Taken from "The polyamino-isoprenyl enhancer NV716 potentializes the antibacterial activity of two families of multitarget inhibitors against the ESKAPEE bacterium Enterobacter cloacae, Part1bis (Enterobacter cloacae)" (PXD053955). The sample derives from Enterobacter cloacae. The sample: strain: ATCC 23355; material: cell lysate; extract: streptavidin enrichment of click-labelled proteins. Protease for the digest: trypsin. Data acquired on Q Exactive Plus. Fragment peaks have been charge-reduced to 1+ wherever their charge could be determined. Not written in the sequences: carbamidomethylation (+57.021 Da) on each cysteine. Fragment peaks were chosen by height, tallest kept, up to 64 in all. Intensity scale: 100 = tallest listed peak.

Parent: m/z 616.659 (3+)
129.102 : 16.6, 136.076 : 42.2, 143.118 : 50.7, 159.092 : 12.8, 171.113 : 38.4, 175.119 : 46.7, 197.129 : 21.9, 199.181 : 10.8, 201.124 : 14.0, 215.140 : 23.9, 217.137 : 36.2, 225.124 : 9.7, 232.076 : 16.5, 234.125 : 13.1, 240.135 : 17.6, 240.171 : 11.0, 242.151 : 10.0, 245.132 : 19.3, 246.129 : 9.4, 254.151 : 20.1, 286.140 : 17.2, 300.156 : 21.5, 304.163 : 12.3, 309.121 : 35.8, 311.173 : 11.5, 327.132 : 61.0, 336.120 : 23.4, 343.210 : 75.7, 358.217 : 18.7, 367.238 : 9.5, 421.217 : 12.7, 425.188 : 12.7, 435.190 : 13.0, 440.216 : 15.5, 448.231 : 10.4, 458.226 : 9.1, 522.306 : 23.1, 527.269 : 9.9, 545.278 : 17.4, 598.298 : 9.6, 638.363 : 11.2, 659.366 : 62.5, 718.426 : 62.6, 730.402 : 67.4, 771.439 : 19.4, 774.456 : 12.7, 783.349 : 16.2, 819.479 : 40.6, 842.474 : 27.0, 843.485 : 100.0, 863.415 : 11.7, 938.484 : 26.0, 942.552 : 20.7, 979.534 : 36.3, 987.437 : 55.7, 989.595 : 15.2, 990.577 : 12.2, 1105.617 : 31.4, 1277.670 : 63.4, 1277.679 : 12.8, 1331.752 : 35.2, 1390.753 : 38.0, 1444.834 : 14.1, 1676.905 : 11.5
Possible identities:
1. ESQLIGDYVLAHAYLR, 99%
Modified residues: none | Formula: C84H130N22O25 | Share of listed intensity explained: 38% | Bonds covered: 9 of 15 | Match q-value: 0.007 | Precursor neutral mass: 1846.955 Da | Order not fixed by the main ion series: E1-L4, G6-D7, A13-L15
Peaks accounted for: 175.119 -> y1, 522.306 -> y4, 659.366 -> y5, 730.402 -> y6, 843.485 -> y7, 942.552 -> y8, 1105.617 -> y9, 1277.670 -> y11, 1390.753 -> y12, 458.226 -> b4, 327.132 -> b3-H2O, 440.216 -> b4-H2O, 286.140 -> int IGD, 336.120 -> int GDY, 435.190 -> int GDYV, 136.076 -> Imm-Y